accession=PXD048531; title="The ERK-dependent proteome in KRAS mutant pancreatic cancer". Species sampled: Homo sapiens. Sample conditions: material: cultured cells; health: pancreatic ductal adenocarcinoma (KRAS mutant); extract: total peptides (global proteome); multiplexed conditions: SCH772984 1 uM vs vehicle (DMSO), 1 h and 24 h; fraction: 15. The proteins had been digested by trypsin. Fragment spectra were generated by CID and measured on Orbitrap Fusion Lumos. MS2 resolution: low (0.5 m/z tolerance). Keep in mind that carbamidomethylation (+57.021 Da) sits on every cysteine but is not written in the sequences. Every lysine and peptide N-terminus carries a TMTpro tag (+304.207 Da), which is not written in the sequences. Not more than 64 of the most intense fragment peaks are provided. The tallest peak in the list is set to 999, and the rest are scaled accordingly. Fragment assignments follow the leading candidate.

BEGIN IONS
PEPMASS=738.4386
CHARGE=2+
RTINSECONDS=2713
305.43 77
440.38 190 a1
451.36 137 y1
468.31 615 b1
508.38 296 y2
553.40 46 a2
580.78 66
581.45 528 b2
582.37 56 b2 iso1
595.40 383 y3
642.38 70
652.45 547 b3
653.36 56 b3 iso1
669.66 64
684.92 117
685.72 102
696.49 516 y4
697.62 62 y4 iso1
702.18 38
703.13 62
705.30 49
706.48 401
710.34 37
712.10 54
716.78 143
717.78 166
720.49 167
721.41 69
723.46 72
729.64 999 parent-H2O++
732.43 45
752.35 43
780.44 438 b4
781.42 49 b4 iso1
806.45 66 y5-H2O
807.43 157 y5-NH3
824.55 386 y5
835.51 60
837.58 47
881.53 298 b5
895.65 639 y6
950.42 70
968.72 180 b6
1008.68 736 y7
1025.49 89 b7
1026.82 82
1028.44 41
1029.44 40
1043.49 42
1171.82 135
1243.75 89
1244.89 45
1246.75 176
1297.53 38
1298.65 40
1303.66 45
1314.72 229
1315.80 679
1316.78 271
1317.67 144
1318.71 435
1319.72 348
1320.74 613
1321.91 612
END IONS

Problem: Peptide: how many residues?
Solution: The peptide is 8 residues long.

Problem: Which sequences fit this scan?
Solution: YLAQTSGK
Reliability: confident, 99%

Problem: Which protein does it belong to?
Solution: Glutathione peroxidase 7 (GPX7, Q96SL4), residues 131 to 138.

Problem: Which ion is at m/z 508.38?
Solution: It is y2 at m/z 508.38: the last 2 residues (GK), charge 1+.